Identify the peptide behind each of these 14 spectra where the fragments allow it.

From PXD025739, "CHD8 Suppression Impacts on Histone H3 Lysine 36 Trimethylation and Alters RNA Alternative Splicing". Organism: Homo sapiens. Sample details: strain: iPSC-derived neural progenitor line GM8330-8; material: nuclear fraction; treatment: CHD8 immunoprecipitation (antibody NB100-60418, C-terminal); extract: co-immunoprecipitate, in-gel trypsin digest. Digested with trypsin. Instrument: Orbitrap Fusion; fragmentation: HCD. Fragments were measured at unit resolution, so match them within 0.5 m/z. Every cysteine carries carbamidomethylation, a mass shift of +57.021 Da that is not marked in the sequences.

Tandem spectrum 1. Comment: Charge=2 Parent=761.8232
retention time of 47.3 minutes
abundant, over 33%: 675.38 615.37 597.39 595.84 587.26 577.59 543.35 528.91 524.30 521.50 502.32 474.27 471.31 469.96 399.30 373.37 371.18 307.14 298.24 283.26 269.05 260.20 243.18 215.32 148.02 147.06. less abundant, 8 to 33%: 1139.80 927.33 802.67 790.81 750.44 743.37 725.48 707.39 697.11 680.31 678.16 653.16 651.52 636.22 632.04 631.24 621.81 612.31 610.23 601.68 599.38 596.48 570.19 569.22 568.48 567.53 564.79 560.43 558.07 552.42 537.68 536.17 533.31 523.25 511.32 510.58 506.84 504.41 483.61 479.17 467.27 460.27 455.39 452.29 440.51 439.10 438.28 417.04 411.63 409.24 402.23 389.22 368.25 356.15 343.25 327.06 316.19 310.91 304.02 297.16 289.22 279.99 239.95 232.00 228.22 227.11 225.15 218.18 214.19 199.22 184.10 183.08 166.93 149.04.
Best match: QMIQ[Deamidated]QYEMYCK
Probability correct: 80%
Competing matches: QMIQQ[Deamidated]YEMYCK (15%)
Measured neutral mass: 1521.632 Da
Peak annotations for the first candidate: {"y1": 147.06, "a2": 232.00, "b2-NH3": 243.18, "b2": 260.20, "y2-H2O": 289.22, "y2": 307.14, "b3-NH3": 356.15, "b3": 373.37, "y3-H2O": 452.29, "b4": 502.32, "y7++": 511.32, "b5-H2O": 612.31}

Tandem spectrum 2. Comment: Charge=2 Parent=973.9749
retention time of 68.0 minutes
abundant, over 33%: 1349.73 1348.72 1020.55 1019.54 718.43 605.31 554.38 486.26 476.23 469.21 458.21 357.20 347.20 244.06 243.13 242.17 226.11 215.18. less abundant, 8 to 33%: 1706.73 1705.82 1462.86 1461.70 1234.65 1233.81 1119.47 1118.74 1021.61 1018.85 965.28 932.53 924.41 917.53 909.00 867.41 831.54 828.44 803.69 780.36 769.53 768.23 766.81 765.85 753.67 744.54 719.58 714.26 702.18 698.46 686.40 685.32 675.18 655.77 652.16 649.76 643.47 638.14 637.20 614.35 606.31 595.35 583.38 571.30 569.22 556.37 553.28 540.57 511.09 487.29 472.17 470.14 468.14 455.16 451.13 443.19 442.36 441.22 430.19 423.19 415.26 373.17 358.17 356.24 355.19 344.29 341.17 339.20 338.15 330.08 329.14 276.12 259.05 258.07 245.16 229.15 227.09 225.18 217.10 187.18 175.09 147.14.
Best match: LQN[Deamidated]ELDN[Deamidated]VSTLLEEAEK
Probability correct: 75%
Competing matches: LQ[Deamidated]NELDN[Deamidated]VSTLLEEAEK (20%)
Measured neutral mass: 1945.935 Da
Peak annotations for the first candidate: {"y1": 147.14, "b2-NH3": 225.18, "b2": 242.17, "y2": 276.12, "a3 or y3-H2O": 329.14, "y3": 347.20, "b3": 357.20, "a4 or y4-H2O": 458.21, "b4-H2O": 468.14, "b4-NH3": 469.21, "y4": 476.23, "b4": 486.26, "a5": 571.30, "y5": 605.31, "y5 M+1": 606.31, "b6": 714.26, "y6": 718.43, "y6 M+1": 719.58, "y7": 831.54, "y16++": 917.53, "y8": 932.53, "p-H2O++": 965.28, "y9": 1019.54, "y9 M+1": 1020.55, "y10": 1118.74, "y11": 1233.81, "y11 M+1": 1234.65, "y12": 1348.72, "y13": 1461.70, "y13 M+1": 1462.86, "y15": 1705.82, "y15 M+1": 1706.73}

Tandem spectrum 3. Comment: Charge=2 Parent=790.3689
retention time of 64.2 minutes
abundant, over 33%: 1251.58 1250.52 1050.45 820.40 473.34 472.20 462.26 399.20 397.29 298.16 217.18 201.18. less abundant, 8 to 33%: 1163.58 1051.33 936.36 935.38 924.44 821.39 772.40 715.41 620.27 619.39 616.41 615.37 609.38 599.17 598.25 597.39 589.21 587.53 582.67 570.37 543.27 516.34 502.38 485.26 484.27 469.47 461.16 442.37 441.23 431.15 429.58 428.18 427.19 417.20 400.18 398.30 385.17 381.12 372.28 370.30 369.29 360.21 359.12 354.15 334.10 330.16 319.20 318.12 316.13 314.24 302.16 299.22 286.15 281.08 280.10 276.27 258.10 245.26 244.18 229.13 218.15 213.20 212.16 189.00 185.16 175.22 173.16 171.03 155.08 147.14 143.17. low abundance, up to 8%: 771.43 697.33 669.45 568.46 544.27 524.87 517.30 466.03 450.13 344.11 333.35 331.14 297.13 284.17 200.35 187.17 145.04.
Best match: TDISLDDPNFWQ[Deamidated]K
Probability correct: 99%
Competing matches: n/a
Calculated mass: 1578.7202 Da
Backbone bonds with an ion: 10 of 12
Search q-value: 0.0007
Measured neutral mass: 1578.723 Da
Peak annotations: {"y1": 147.14, "a2": 189.00, "b2": 217.18, "y2-H2O": 258.10, "y2": 276.27, "a3": 302.16, "b3": 330.16, "b4-H2O": 399.20, "b4-H2O M+1": 400.18, "b4": 417.20, "y3": 462.26, "a5": 502.38, "y4": 609.38, "y6": 820.40, "y6 M+1": 821.39, "y7": 935.38, "y7 M+1": 936.36, "y8": 1050.45, "y8 M+1": 1051.33, "y9": 1163.58, "y10": 1250.52}

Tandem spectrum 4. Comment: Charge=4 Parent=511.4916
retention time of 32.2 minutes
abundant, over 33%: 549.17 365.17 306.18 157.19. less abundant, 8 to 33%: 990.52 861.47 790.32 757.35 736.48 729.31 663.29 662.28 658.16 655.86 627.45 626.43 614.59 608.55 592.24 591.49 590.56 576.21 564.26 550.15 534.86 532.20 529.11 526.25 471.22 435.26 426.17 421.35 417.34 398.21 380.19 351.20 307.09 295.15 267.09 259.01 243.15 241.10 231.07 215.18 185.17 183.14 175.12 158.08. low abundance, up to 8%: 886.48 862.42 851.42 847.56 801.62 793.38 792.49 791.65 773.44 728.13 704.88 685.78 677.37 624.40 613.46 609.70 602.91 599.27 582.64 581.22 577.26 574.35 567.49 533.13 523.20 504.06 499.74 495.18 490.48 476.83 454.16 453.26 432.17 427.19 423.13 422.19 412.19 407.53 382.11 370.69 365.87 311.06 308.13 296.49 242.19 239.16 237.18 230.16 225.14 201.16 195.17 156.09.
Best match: ALEEETKN[Deamidated]HEAQIQDMR
Probability correct: 75%
Competing matches: ALEEETKNHEAQIQ[Deamidated]DMR (10%); ALEEETKNHEAQ[Deamidated]IQDMR (5%)
Measured neutral mass: 2041.937 Da
Peak annotations for the first candidate: {"a2": 157.19, "y1": 175.12, "b2": 185.17, "y2": 306.18, "y3": 421.35, "y3 M+1": 422.19, "y4-NH3": 532.20, "y4-NH3 M+1": 533.13, "y4": 549.17, "y4 M+1": 550.15, "y9++": 564.26, "b10++": 592.24, "y5": 662.28, "y5 M+1": 663.29, "y12++": 736.48, "y6": 790.32, "y7": 861.47, "y7 M+1": 862.42, "y8": 990.52}

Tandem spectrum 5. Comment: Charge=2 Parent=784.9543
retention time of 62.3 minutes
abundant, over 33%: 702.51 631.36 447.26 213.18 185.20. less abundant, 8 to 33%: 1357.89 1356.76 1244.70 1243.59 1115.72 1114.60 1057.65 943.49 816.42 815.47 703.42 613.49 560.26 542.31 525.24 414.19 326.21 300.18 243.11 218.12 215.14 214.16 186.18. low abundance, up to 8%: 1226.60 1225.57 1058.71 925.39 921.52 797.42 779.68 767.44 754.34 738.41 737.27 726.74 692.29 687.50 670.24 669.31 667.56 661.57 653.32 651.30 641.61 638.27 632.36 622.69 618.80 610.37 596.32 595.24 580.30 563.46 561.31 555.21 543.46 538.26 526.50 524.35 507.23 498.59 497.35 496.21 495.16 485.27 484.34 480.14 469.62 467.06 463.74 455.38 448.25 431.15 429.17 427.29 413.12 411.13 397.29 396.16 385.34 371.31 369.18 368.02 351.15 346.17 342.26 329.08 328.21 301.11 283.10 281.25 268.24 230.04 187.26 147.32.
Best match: IVLQ[Deamidated]GNQLAALTQAK
Probability correct: 95%
Competing matches: n/a
Calculated mass: 1567.8934 Da
Backbone bonds with an ion: 12 of 14
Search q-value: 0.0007
Measured neutral mass: 1567.894 Da
Peak annotations: {"a2": 185.20, "b2": 213.18, "y2": 218.12, "b3": 326.21, "y3-H2O": 328.21, "y3": 346.17, "a4": 427.29, "y4-H2O": 429.17, "y4": 447.26, "y4 M+1": 448.25, "b4": 455.38, "a5": 484.34, "b5-NH3": 495.16, "y5-H2O": 542.31, "y5-H2O M+1": 543.46, "y5": 560.26, "y5 M+1": 561.31, "y12-H2O++ or y6-H2O": 613.49, "y6": 631.36, "y6 M+1": 632.36, "y7": 702.51, "y7 M+1": 703.42, "b7-NH3": 737.27, "b7": 754.34, "y8-H2O": 797.42, "y8": 815.47, "y8 M+1": 816.42, "b9-NH3": 921.52, "y9": 943.49, "y10": 1057.65, "y10 M+1": 1058.71, "y11": 1114.60, "y11 M+1": 1115.72, "y12-H2O": 1225.57, "y12-NH3": 1226.60, "y12": 1243.59, "y12 M+1": 1244.70, "y13": 1356.76, "y13 M+1": 1357.89}

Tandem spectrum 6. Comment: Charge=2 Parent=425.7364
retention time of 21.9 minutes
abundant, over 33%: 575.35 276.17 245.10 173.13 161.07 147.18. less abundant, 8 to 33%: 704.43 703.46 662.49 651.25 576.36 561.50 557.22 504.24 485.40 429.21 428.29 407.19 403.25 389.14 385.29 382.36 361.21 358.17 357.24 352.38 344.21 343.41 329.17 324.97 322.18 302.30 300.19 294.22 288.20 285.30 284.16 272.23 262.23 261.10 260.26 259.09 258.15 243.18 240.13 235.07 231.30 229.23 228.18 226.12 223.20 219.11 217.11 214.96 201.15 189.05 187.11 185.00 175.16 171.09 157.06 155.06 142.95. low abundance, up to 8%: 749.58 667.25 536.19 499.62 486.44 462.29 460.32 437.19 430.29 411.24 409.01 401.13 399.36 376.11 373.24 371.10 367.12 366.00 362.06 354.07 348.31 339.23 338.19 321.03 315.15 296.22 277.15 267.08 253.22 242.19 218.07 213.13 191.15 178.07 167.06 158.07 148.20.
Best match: FKAN[Deamidated]LEK
Probability correct: 98%
Competing matches: n/a
Calculated mass: 849.4596 Da
Backbone bonds with an ion: 5 of 6
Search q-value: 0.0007
Measured neutral mass: 849.458 Da
Peak annotations: {"y1": 147.18, "b2-H2O or y2-H2O": 258.15, "y2 or b2": 276.17, "y5++ or b5++": 288.20, "b3-H2O": 329.17, "y3": 389.14, "b4": 462.29, "y4": 504.24, "y5": 575.35, "y5 M+1": 576.36, "y6": 703.46}

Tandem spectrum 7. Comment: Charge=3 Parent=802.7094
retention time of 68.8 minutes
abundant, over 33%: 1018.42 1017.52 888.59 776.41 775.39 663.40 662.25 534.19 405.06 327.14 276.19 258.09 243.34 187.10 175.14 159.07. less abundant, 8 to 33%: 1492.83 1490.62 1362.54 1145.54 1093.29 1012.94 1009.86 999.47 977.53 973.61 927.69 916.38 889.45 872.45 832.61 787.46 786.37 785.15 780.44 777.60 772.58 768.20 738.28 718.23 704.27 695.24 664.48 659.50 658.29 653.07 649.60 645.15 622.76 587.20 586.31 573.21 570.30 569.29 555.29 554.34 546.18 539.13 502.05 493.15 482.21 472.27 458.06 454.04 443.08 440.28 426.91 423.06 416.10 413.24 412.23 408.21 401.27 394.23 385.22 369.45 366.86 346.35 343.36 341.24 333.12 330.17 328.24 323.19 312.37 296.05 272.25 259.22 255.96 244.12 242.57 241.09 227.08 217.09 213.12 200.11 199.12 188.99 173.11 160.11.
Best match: DAASLESQ[Deamidated]LQ[Deamidated]DTQELLQEETR
Probability correct: 75%
Competing matches: DAASLESQ[Deamidated]LQDTQ[Deamidated]ELLQEETR (10%)
Measured neutral mass: 2405.106 Da
Peak annotations for the first candidate: {"a2": 159.07, "y1": 175.14, "b2": 187.10, "b3": 258.09, "y2": 276.19, "b4-H2O": 327.14, "y3": 405.06, "y4": 534.19, "b6-H2O": 569.29, "b6": 587.20, "y5": 662.25, "b13++": 695.24, "y6": 775.39, "y6 M+1": 776.41, "y7": 888.59, "y7 M+1": 889.45, "b9": 916.38, "y8-H2O": 999.47, "y8": 1017.52, "y9": 1145.54, "y12": 1490.62}

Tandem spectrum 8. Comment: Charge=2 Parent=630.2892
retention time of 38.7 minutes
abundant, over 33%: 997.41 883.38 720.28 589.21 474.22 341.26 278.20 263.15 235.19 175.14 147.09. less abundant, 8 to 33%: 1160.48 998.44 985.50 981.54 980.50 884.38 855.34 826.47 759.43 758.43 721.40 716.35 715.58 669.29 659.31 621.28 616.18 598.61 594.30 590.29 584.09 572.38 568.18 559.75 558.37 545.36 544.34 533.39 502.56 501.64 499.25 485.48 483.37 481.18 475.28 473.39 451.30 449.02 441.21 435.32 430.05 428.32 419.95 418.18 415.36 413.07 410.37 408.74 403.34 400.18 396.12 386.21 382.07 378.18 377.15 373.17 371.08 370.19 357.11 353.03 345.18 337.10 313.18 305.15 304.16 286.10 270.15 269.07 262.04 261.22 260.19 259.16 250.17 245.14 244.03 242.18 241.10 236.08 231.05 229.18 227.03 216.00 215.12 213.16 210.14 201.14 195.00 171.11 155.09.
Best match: VYNYMN[Deamidated]AVER
Probability correct: 98%
Competing matches: n/a
Calculated mass: 1258.5652 Da
Backbone bonds with an ion: 9 of 9
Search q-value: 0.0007
Measured neutral mass: 1258.564 Da
Peak annotations: {"y1": 175.14, "a2": 235.19, "b2": 263.15, "y2-H2O or y5-H2O++": 286.10, "y2": 304.16, "b3": 377.15, "y3-NH3": 386.21, "y3": 403.34, "y4": 474.22, "y4 M+1": 475.28, "y5": 589.21, "y5 M+1": 590.29, "p-H2O++": 621.28, "y6": 720.28, "y6 M+1": 721.40, "y7": 883.38, "y7 M+1": 884.38, "y8": 997.41, "y8 M+1": 998.44, "y9": 1160.48}

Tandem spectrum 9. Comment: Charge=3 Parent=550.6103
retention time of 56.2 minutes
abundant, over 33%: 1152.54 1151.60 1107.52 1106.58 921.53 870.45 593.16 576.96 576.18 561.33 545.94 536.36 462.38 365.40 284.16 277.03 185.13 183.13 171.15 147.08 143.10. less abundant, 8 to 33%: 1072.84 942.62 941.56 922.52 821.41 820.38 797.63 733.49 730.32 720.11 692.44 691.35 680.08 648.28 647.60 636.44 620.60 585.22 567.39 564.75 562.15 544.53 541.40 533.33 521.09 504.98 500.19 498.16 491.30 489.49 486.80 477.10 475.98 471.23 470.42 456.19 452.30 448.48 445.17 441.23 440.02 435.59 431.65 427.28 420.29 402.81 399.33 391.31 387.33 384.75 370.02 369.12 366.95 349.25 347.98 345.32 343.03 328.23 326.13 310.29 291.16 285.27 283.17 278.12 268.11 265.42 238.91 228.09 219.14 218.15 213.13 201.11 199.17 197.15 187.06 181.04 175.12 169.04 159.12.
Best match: AVIYNPATQ[Deamidated]ADWTAK
Probability correct: 90%
Competing matches: n/a
Calculated mass: 1648.8097 Da
Backbone bonds with an ion: 8 of 14
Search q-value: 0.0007
Measured neutral mass: 1648.809 Da
Peak annotations: {"a2": 143.10, "y1": 147.08, "imm(W)": 159.12, "b2": 171.15, "y2": 218.15, "b3": 284.16, "b7++": 365.40, "b5": 561.33, "y6": 691.35, "y7": 820.38, "y8": 921.53, "y8 M+1": 922.52}

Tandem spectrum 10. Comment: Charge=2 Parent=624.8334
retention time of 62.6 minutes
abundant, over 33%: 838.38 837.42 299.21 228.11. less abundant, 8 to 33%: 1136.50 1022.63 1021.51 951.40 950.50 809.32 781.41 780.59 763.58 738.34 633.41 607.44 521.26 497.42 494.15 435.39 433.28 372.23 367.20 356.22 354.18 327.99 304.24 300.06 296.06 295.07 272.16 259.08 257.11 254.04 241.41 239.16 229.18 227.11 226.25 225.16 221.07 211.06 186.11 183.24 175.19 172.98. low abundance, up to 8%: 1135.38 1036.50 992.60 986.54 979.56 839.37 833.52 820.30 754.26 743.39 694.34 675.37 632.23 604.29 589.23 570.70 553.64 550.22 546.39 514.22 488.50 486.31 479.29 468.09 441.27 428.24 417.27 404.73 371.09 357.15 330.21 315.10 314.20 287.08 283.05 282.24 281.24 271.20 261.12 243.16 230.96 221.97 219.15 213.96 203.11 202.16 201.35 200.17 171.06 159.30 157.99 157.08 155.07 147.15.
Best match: LNALGFSLEQ[Deamidated]R
Probability correct: 99%
Competing matches: n/a
Calculated mass: 1247.6510 Da
Backbone bonds with an ion: 8 of 10
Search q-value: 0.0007
Measured neutral mass: 1247.652 Da
Peak annotations: {"y1": 175.19, "a2": 200.17, "b2-NH3": 211.06, "b2": 228.11, "a3": 271.20, "b3-H2O": 281.24, "b3-NH3": 282.24, "b3": 299.21, "y2": 304.24, "y3": 433.28, "a5": 441.27, "y4": 546.39, "y5": 633.41, "a7": 675.37, "y7": 837.42, "y7 M+1": 838.38, "y8": 950.50, "y8 M+1": 951.40, "y9": 1021.51, "y9 M+1": 1022.63}

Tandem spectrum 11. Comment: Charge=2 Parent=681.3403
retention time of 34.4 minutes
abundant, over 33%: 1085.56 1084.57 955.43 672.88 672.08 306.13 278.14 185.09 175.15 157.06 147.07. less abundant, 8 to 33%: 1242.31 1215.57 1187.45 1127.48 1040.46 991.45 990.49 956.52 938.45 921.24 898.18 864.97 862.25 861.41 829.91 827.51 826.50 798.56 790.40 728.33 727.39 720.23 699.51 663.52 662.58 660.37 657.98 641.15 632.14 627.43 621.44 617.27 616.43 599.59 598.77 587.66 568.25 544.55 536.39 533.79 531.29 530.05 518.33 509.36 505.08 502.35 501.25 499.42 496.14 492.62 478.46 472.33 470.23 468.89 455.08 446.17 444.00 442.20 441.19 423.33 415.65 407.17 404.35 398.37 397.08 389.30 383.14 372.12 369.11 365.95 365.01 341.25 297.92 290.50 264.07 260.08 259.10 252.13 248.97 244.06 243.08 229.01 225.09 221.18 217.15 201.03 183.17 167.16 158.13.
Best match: RALEQ[Deamidated]QVEEMK
Probability correct: 60%
Competing matches: RALEQQ[Deamidated]VEEMK (40%)
Measured neutral mass: 1360.666 Da
Peak annotations for the first candidate: {"y1": 147.07, "y2": 278.14, "b3": 341.25, "y3": 407.17, "b4": 470.23, "y4": 536.39, "p-H2O++": 672.08, "b6": 727.39, "b7": 826.50, "b7 M+1": 827.51, "b8-NH3": 938.45, "b8": 955.43, "b8 M+1": 956.52, "b9": 1084.57, "b10": 1215.57}

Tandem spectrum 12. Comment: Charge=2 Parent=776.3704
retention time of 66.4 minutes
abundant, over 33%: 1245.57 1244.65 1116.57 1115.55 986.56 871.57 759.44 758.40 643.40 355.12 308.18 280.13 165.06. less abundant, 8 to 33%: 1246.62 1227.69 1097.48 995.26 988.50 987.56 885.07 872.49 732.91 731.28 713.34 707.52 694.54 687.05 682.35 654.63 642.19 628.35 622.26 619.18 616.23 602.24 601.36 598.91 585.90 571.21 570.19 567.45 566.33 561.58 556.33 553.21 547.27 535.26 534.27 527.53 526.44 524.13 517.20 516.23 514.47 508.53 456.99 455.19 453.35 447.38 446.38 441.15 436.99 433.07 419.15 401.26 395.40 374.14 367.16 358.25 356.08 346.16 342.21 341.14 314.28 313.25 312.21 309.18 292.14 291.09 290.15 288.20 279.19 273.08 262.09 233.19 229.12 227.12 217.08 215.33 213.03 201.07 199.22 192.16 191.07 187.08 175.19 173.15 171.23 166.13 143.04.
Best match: FCEEDIDQ[Deamidated]ILLR
Probability correct: 99%
Competing matches: n/a
Calculated mass: 1550.7287 Da
Backbone bonds with an ion: 10 of 11
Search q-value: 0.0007
Measured neutral mass: 1550.726 Da
Peak annotations: {"y1": 175.19, "a2": 280.13, "y2": 288.20, "b2-H2O": 290.15, "b2": 308.18, "y3": 401.26, "b3-H2O": 419.15, "y4": 514.47, "b4": 566.33, "y5": 643.40, "y6": 758.40, "y7": 871.57, "y7 M+1": 872.49, "y8": 986.56, "y8 M+1": 987.56, "y9": 1115.55, "y9 M+1": 1116.57, "y10": 1244.65}

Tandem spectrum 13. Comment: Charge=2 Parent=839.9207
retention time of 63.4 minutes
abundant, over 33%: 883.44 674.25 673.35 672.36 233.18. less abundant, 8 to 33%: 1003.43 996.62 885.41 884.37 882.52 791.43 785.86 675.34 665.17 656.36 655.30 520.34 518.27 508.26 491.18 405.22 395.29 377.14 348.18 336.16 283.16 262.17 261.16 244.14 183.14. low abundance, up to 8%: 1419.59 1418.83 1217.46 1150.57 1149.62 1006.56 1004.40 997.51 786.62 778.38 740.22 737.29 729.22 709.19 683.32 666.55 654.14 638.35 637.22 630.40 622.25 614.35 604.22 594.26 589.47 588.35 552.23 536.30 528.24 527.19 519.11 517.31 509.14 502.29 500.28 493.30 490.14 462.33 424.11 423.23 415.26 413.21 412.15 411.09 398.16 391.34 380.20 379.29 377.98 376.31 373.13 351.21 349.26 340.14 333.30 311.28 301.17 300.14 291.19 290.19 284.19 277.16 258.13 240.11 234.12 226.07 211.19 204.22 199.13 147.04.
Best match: FLSN[Deamidated]GYIPIPGQQ[Deamidated]DK
Probability correct: 90%
Competing matches: FLSN[Deamidated]GYIPIPGQ[Deamidated]QDK (5%)
Calculated mass: 1677.8250 Da
Backbone bonds with an ion: 9 of 14
Measured neutral mass: 1677.827 Da
Peak annotations for the first candidate: {"y1": 147.04, "a2": 233.18, "y2-H2O or b2-NH3": 244.14, "b2": 261.16, "y2": 262.17, "b3": 348.18, "y3-H2O": 373.13, "y3": 391.34, "b5": 520.34, "a6 or y6-H2O": 655.30, "b6-H2O": 665.17, "y6": 673.35, "y6 M+1": 674.25, "b6": 683.32, "b7-H2O": 778.38, "y8": 883.44, "y8 M+1": 884.37, "y9": 996.62, "b9": 1006.56, "y13": 1418.83}

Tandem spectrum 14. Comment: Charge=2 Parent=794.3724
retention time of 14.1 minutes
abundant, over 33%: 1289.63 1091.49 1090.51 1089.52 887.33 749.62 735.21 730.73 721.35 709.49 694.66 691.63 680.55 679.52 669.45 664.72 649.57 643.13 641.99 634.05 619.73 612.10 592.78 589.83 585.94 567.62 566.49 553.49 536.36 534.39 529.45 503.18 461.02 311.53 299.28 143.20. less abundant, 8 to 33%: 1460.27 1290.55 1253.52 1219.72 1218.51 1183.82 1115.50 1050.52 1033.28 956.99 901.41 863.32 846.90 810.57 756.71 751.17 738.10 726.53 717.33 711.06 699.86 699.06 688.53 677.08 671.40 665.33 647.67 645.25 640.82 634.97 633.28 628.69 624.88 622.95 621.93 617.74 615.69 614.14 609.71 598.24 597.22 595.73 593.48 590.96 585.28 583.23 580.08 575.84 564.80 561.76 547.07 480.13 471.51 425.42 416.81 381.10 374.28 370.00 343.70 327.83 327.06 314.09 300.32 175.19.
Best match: AVQAQGGESQ[Deamidated]QEAQR
Probability correct: 45%
Competing matches: AVQAQGGESQQ[Deamidated]EAQR (45%)
Measured neutral mass: 1586.730 Da
Peak annotations for the first candidate: {"a2": 143.20, "y1": 175.19, "b3": 299.28, "b4": 370.00, "y3": 374.28, "y4": 503.18, "y11++": 609.71, "y12++": 645.25, "y13++": 709.49, "y9": 1033.28, "y10": 1090.51, "y10 M+1": 1091.49, "y11": 1218.51, "y12": 1289.63, "y12 M+1": 1290.55}